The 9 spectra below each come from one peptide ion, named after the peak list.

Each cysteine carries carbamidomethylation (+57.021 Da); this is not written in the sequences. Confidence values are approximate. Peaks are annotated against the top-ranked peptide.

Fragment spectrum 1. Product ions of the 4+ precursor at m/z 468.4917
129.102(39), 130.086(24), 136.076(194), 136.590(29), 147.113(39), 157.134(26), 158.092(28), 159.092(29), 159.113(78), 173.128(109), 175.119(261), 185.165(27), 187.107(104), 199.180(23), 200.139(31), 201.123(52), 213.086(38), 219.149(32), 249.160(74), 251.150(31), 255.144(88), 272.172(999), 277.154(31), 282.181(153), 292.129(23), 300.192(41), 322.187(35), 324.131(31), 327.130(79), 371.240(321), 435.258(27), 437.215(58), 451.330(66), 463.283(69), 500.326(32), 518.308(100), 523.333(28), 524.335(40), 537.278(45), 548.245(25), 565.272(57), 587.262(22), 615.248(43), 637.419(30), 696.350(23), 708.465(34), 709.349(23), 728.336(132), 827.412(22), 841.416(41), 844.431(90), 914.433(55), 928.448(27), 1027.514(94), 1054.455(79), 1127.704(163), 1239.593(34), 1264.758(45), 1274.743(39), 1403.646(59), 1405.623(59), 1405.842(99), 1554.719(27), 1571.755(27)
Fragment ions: 175.12 (y1 +R), 272.17 (y2 +P), 136.59 (y2(2+)), 371.24 (y3 +V), 518.31 (y4 +F), 844.43 (y7 +PDN), 1571.76 (y13), 187.11 (b2 +VS), 300.19 (b3 +L), 914.43 (b8), 1027.51 (b9 +I), 1239.59 (b11 +PD), 158.09 (y1-17), 255.14 (y2-17), 827.41 (y7-17), 1554.72 (y13-17), 282.18 (b3-18), 159.11 (a2), 173.13 (int(SL-28)), 201.12 (int(SL)), 213.09 (int(PD)), 249.16 (int(LY-28)), 251.15 (int(HI)), 277.15 (int(LY)), 292.13 (int(YQ)), 322.19 (int(AHI)), 324.13 (int(DAH)), 327.13 (int(PDN)), 437.22 (int(DAHI)), 136.08 (immonium Y)
First choice: VSLYQDAHIPDNFVPR
Estimated confidence: 99%
Precursor error: +0.2 ppm
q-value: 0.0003

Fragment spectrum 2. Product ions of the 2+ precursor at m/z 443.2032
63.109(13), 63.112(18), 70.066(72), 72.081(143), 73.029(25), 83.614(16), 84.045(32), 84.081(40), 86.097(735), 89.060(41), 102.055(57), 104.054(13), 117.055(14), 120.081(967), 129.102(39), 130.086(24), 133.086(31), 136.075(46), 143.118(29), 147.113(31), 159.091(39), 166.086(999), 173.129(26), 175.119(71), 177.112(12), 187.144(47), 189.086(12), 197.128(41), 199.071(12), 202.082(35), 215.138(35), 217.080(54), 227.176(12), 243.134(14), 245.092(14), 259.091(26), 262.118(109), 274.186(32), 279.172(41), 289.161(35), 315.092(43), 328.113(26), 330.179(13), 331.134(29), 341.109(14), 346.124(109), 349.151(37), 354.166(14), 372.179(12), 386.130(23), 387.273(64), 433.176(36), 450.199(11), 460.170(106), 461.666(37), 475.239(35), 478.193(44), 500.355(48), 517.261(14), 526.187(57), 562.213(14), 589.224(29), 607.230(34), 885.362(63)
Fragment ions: 166.09 (y1 +F), 279.17 (y2 +L), 262.12 (b2 +FN), 349.15 (b3 +S), 478.19 (b4 +E), 607.23 (b5 +E), 245.09 (b2-17), 589.22 (b5-18), 450.20 (a4), 189.09 (int(SE-28)), 199.07 (int(SE-18)), 202.08 (int(NS)), 215.14 (int(EL-28)), 217.08 (int(SE)), 243.13 (int(EL)), 259.09 (int(EE)), 328.11 (int(SEE-18)), 346.12 (int(SEE)), 354.17 (int(EEL-18)), 372.18 (int(EEL)), 460.17 (int(NSEE)), 84.05 (immonium E-18), 86.10 (immonium L/I), 102.06 (immonium E), 120.08 (immonium F)
First choice: FNSEELF
Estimated confidence: 90%
Precursor error: +0.3 ppm
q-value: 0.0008

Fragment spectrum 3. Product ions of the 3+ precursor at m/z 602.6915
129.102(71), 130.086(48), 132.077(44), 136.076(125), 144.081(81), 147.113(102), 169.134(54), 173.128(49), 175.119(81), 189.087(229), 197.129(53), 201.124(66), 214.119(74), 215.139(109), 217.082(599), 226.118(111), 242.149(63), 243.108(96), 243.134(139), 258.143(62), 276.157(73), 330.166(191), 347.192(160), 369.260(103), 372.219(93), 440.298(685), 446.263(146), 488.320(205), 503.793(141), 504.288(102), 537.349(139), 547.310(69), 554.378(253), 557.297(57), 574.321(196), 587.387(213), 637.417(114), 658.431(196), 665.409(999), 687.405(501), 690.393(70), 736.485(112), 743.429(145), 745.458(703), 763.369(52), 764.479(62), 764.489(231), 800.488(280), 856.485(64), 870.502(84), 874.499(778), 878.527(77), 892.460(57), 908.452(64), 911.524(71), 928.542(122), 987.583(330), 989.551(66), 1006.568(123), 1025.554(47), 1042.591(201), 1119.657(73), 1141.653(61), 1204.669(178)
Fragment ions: 147.11 (y1 +K), 276.16 (y2 +E), 347.19 (y3 +A), 446.26 (y4 +V), 574.32 (y5 +Q), 687.41 (y6 +L), 800.49 (y7 +L), 928.54 (y8 +Q), 1042.59 (y9 +N), 1141.65 (y10 +V), 369.26 (b3 +RLV), 440.30 (b4 +A), 537.35 (b5 +P), 665.41 (b6 +Q), 764.48 (b7 +V), 878.53 (b8 +N), 1006.57 (b9 +Q), 503.79 (b9(2+)), 1119.66 (b10 +L), 129.10 (y1-18), 130.09 (y1-17), 258.14 (y2-18), 330.17 (y3-17), 557.30 (y5-17), 911.52 (y8-17), 1025.55 (y9-17), 989.55 (b9-17), 637.42 (a6), 736.49 (a7), 214.12 (int(VN)), 226.12 (int(PQ)), 242.15 (int(QL)), 243.11 (int(NQ))
First choice: RLVAPQVNQLLQVAEK
Estimated confidence: 99%
Precursor error: +0.2 ppm
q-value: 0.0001

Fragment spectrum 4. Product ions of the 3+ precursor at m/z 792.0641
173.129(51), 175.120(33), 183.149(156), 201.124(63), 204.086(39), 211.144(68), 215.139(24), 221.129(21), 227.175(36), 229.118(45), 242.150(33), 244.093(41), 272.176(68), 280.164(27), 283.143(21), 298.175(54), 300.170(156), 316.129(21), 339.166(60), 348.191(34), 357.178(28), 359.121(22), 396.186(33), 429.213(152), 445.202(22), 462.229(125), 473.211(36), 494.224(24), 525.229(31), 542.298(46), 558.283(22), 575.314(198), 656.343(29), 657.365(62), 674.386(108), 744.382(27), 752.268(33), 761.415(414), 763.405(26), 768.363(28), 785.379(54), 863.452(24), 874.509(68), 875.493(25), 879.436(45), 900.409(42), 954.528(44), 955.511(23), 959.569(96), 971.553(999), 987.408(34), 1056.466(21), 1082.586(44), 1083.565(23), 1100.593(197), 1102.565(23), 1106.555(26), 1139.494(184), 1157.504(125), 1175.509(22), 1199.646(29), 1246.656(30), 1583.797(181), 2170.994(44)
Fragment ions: 348.19 (y3 +NSK), 462.23 (y4 +N), 575.31 (y5 +L), 674.39 (y6 +V), 761.42 (y7 +S), 874.51 (y8 +I), 971.55 (y9 +P), 1100.59 (y10 +E), 1199.65 (y11 +V), 300.17 (b2 +LW), 429.21 (b3 +E), 542.30 (b4 +I), 656.34 (b5 +N), 785.38 (b6 +E), 900.41 (b7 +D), 1175.51 (b10 +SST), 445.20 (y4-17), 558.28 (y5-17), 657.37 (y6-17), 744.38 (y7-17), 954.53 (y9-17), 1082.59 (y10-18), 1083.57 (y10-17), 768.36 (b6-17), 1056.47 (b9-18), 1157.50 (b10-18), 272.18 (a2), 173.13 (int(TV-28)), 183.15 (int(PI-28)), 201.12 (int(TV)), 211.14 (int(PI)), 229.12 (int(VE)), 244.09 (int(NE)), 280.16 (int(PIS-18)), 298.18 (int(PIS)), 316.13 (int(WE)), 339.17 (int(EIN-18)), 357.18 (int(EIN)), 359.12 (int(NED))
First choice: LWEINEDSSTVEPISVLNNSK
Estimated confidence: 99%
Precursor error: +0.2 ppm
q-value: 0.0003

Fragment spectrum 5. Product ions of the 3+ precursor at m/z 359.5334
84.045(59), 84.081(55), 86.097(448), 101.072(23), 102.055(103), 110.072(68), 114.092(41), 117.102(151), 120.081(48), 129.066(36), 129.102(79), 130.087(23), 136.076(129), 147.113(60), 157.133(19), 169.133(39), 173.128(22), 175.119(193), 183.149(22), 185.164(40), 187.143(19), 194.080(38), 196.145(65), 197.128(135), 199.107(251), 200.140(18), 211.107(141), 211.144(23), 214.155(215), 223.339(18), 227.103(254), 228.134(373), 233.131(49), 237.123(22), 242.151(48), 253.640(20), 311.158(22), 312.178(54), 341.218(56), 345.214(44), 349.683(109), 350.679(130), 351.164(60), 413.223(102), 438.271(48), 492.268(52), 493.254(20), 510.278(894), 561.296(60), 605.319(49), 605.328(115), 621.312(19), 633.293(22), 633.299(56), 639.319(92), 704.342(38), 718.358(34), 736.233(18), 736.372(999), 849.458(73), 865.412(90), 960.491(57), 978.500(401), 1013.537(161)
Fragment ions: 175.12 (y1 +R), 312.18 (y2 +H), 413.22 (y3 +T), 510.28 (y4 +P), 639.32 (y5 +E), 736.37 (y6 +P), 849.46 (y7 +I), 228.13 (b2 +VQ), 341.22 (b3 +I), 438.27 (b4 +P), 492.27 (y4-18), 493.25 (y4-17), 621.31 (y5-18), 311.16 (y5-18(2+)), 718.36 (y6-18), 960.49 (y8-17), 211.11 (b2-17), 200.14 (a2), 183.15 (int(IP-28)), 199.11 (int(PT)), 211.14 (int(IP)), 214.16 (int(QI-28)), 227.10 (int(PE)), 242.15 (int(QI)), 84.05 (immonium E-18), 86.10 (immonium L/I), 101.07 (immonium Q), 102.06 (immonium E), 110.07 (immonium H)
First choice: VQIPEPTHR
Estimated confidence: 99%
Precursor error: +0.9 ppm
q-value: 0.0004

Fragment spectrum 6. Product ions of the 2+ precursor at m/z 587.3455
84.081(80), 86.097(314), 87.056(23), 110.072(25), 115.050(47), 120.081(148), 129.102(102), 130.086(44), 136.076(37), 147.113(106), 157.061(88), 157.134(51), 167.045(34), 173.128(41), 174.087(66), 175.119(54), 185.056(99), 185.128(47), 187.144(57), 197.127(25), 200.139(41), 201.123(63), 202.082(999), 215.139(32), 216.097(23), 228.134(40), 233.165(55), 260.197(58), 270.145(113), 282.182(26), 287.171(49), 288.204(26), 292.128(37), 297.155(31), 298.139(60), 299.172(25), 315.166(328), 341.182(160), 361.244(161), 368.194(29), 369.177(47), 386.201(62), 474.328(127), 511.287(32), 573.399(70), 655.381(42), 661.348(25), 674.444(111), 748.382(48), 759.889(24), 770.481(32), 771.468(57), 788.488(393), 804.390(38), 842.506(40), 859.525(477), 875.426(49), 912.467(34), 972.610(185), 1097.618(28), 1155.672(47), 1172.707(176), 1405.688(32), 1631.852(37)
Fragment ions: 147.11 (y1 +K), 260.20 (y2 +L), 361.24 (y3 +T), 474.33 (y4 +L), 573.40 (y5 +V), 674.44 (y6 +T), 788.49 (y7 +N), 859.53 (y8 +A), 972.61 (y9 +L), 202.08 (b2 +SN), 315.17 (b3 +L), 386.20 (b4 +A), 129.10 (y1-18), 130.09 (y1-17), 770.48 (y7-18), 771.47 (y7-17), 842.51 (y8-17), 185.06 (b2-17), 297.16 (b3-18), 298.14 (b3-17), 368.19 (b4-18), 369.18 (b4-17), 174.09 (a2), 287.17 (a3), 157.13 (int(LA-28)), 173.13 (int(TV-28)), 185.13 (int(LA)), 187.14 (int(LT-28)), 197.13 (int(LT-18)), 200.14 (int(NL-28)), 201.12 (int(TV)), 215.14 (int(LT)), 216.10 (int(NT)), 228.13 (int(NL)), 299.17 (int(NLA)), 84.08 (immonium K-17), 86.10 (immonium L/I), 87.06 (immonium N)
First choice: SNLANTVLTLK
Estimated confidence: 99%
Precursor error: -0.0 ppm
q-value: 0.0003

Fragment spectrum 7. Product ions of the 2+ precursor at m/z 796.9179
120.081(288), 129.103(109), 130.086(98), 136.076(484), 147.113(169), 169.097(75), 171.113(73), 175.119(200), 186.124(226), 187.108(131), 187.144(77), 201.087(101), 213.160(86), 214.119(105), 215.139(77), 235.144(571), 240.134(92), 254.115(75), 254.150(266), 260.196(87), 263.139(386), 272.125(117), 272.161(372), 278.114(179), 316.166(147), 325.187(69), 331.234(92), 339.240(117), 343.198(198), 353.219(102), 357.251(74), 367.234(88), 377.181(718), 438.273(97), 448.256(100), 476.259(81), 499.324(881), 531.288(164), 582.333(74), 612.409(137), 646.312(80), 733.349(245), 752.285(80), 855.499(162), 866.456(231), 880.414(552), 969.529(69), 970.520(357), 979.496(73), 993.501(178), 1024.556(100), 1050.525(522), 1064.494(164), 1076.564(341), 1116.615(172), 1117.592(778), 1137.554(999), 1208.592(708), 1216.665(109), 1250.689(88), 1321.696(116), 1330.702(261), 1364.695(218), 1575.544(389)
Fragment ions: 175.12 (y1 +R), 531.29 (y4 +IQD), 646.31 (y5 +D), 733.35 (y6 +S), 880.41 (y7 +F), 993.50 (y8 +I), 1050.53 (y9 +G), 1137.55 (y10 +S), 1208.59 (y11 +A), 171.11 (b2 +LG), 272.16 (b3 +T), 254.15 (b3-18), 367.23 (b4-18), 438.27 (b5-18), 343.20 (int(GTLA)), 120.08 (immonium F)
First choice: LGTLASGIFSDIQDR
Estimated confidence: 99%
Precursor error: +0.4 ppm
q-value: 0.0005

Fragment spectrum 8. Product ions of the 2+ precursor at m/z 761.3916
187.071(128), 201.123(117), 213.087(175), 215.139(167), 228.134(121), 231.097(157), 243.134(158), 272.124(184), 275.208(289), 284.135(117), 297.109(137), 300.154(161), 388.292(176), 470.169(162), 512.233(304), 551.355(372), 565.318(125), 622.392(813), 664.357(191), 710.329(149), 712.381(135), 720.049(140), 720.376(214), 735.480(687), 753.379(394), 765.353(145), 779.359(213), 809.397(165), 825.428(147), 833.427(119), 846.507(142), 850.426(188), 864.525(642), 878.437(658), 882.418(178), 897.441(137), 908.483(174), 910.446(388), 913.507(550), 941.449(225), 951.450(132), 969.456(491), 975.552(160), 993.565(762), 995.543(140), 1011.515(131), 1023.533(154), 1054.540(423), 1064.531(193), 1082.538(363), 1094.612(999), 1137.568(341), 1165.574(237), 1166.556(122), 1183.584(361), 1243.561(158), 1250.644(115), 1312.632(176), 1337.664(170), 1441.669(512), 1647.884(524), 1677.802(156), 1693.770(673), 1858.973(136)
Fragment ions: 710.33 (y5), 809.40 (y6 +V), 910.45 (y7 +T), 1023.53 (y8 +L), 1137.57 (y9 +N), 272.12 (b3 +EAA)
First choice: EAALNLTVDIFCR
Estimated confidence: 90%
Precursor error: +1.9 ppm
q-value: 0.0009

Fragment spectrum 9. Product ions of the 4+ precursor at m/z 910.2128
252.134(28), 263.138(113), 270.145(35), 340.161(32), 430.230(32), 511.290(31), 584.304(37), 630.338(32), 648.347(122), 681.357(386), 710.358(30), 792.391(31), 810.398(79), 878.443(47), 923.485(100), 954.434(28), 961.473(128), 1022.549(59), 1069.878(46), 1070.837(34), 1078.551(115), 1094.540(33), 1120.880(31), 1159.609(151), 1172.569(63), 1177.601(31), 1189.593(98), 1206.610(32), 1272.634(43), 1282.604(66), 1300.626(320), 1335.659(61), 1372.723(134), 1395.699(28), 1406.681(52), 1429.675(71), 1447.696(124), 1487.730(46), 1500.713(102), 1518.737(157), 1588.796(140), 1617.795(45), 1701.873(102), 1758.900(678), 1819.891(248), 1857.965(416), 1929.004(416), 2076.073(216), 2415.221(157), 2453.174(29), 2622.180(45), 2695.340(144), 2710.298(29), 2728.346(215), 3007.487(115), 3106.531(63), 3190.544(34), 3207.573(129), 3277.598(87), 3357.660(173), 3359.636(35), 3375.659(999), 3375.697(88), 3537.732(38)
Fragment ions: 430.23 (y4), 584.30 (y6 +PG), 681.36 (y7 +P), 810.40 (y8 +E), 923.49 (y9 +I), 1022.55 (y10 +V), 1159.61 (y11 +H), 1372.72 (y14 +GGV), 1588.80 (y16 +TD), 1701.87 (y17 +L), 1758.90 (y18 +G), 1857.97 (y19 +V), 1929.00 (y20 +A), 2076.07 (y21 +F), 2415.22 (y24 +PNQ), 1272.63 (y25(2+) +E), 2728.35 (y27 +PS), 3007.49 (y30 +AAH), 3106.53 (y31 +V), 3207.57 (y32 +T), 1069.88 (y32(3+)), 3375.70 (y34 +PA), 263.14 (b2 +VY), 792.39 (y8-18), 3357.66 (y34-18), 252.13 (int(PPG)), 270.15 (int(PAT)), 340.16 (int(PNQ)), 511.29 (int(PATVAA))
First choice: VYPATVAAHPSEPNQFAVGLTDGGVHVIEPPGPEGK
Estimated confidence: 99%
Precursor error: +0.2 ppm
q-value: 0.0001

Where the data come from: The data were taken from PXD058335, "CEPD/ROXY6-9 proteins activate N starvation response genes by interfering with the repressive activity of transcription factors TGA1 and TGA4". Source organism: Arabidopsis thaliana. Digestion enzyme: trypsin. Spectra were acquired on Q Exactive HF. Note that fragments of known charge are reported as if singly charged.